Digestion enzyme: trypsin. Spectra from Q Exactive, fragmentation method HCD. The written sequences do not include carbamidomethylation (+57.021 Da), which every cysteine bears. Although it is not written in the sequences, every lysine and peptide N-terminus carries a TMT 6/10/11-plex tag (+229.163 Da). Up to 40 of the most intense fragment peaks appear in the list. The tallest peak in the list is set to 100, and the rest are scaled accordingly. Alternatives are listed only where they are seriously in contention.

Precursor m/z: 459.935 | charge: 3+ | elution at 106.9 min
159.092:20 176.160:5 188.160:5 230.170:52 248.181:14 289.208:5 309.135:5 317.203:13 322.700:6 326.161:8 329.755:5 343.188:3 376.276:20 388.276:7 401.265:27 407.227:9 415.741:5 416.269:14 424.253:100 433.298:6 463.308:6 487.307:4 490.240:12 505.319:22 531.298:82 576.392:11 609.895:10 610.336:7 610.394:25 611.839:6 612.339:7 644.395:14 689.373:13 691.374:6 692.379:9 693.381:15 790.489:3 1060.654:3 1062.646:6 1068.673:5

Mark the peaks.
376.276 (y1 +K), 505.319 (y2 +E), 424.253 (y4^2 +WR), 317.203 (b1 +S), 416.269 (b2 +V), 531.298 (b3 +D), 487.307 (y2-H2O), 644.395 (y3-NH3), 322.700 (y3-NH3^2), 415.741 (y4-NH3^2), 289.208 (a1), 388.276 (a2), 343.188 (int. WR), 159.092 (immonium W), 230.170 (tag ion)

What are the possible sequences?
SVDWREK
Probability correct: 98%

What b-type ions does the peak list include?
b1, b2 and b3.

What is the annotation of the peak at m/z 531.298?
Assignment for m/z 531.298: b3, i.e. the first 3 residues (SVD), charge 1+.